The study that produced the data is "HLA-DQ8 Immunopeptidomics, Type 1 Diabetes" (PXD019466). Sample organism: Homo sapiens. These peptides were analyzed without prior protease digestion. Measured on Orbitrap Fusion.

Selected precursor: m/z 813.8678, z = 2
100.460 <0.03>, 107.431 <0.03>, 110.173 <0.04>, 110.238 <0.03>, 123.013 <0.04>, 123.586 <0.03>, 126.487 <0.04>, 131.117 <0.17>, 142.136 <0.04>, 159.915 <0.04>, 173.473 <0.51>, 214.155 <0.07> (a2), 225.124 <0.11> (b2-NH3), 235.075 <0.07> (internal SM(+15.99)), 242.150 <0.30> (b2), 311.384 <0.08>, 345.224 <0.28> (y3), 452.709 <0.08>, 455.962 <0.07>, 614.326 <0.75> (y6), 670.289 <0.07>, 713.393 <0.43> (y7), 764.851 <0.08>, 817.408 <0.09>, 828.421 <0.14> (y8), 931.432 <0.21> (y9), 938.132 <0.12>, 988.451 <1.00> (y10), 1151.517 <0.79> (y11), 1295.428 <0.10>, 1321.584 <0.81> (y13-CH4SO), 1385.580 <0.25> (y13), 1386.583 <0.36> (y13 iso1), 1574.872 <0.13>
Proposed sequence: LQSM(+15.99)YGCDVGPDGRL (99%)
Modified residues: oxidation on M4; Molecular formula: C67H107N19O24S2; Mass error: +2.0 ppm; Matched intensity: 76%; Cleavages seen: 8 of 14; Protein: HLA class I histocompatibility antigen, B alpha chain (HLA-B, P01889); Protein's organism: Homo sapiens; Precursor neutral mass: 1625.721 Da